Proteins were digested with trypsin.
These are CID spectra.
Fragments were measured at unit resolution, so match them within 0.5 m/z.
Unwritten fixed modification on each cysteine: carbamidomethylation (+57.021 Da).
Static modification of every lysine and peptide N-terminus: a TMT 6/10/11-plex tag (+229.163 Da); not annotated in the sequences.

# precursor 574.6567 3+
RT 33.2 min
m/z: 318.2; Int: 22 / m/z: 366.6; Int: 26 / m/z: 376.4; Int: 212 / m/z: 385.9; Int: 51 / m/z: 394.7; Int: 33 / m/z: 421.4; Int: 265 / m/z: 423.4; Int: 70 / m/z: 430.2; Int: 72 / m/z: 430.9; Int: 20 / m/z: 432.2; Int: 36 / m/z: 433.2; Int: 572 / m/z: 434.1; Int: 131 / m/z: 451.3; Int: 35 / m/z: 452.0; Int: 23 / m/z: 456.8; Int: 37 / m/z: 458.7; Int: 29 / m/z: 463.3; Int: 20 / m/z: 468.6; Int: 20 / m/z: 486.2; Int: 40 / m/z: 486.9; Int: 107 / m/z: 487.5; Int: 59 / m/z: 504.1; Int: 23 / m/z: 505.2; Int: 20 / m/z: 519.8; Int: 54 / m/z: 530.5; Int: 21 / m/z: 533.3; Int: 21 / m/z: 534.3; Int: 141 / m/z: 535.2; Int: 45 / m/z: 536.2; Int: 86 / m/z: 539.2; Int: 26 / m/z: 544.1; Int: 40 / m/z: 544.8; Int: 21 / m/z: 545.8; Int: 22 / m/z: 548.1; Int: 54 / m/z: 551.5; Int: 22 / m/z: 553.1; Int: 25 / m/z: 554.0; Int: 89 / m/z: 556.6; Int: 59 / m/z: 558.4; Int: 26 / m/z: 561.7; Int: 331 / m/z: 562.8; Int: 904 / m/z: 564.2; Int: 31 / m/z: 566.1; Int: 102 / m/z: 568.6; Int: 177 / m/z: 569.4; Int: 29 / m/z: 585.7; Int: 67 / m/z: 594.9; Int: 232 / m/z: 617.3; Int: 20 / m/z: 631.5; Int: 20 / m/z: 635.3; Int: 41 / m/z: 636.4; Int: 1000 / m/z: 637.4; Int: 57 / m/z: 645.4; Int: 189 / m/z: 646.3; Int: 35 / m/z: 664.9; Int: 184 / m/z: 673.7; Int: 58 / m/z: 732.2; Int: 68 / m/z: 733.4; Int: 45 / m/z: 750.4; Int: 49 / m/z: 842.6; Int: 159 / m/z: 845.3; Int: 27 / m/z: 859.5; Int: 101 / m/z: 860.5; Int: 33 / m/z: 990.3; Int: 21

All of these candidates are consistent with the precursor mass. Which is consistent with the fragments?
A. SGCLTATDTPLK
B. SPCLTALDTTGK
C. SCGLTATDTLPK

(B)
b and y ions matched in the spectrum: 5 for A, 8 for B and 5 for C.

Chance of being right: 99%
Assignments: 376.4 y1 | 421.4 b6-H2O^2 | 433.2 y2 | 434.1 y2 iso1 | 486.9 b7^2 | 534.3 y3 | 535.2 y3 iso1 | 566.1 y9-H2O^2 | 568.6 p-H2O^3 | 594.9 b9^2 | 635.3 y4 | 636.4 b10-H2O^2 | 645.4 b10^2 | 664.9 b11-H2O^2 | 750.4 y5 | 859.5 b6 | 860.5 b6 iso1